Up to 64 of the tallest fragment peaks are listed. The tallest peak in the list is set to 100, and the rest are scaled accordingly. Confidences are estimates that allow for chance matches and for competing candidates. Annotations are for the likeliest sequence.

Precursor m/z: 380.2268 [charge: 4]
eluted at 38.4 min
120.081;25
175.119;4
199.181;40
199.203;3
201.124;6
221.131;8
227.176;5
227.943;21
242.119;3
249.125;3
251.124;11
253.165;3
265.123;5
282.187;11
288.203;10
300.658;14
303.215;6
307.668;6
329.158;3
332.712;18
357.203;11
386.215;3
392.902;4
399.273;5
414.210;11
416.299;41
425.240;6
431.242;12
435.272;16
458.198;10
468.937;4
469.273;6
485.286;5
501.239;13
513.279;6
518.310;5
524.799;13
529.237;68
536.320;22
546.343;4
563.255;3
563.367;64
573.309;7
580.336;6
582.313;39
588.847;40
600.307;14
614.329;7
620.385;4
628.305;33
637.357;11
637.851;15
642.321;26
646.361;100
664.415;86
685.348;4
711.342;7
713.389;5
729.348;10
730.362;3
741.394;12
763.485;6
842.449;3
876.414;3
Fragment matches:
- 303.215: y2
- 416.299: y3
- 563.367: y4
- 282.187: y4++
- 664.415: y5
- 332.712: y5++
- 763.485: y6
- 588.847: y10++
- 392.902: y10+++
- 646.361: y11++
- 431.242: y11+++
- 468.937: y12+++
- 227.176: b2
- 399.273: y3-NH3
- 546.343: y4-NH3
- 580.336: y10-NH3++
- 637.357: y11-H2O++
- 637.851: y11-NH3++
- 199.181: a2
- 201.124: int(VT)
- 221.131: int(TF-CO)
- 249.125: int(TF)
- 329.158: int(DGR)
- 414.210: int(GREA)
- 458.198: int(DGRE)
- 518.310: int(TFLR)
- 120.081: imm(F)
- 469.273: y12+++ 13C
Peptide call: LIDGREAVTFLRK (confident)
Modified residues: none
Molecular formula: C68H116N20O19
Monoisotopic mass: 1516.8726 Da
Error: +3.6 ppm
Share of listed intensity explained: 57%
Cleavages seen: 8 of 12
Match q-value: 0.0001
Precursor neutral mass: 1516.878 Da

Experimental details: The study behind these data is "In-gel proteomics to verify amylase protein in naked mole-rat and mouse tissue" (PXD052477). Organisms in this study: Mus musculus and Heterocephalus glaber. Enzyme used for proteolysis: trypsin. Spectra from Orbitrap Exploris 480, fragmentation method HCD.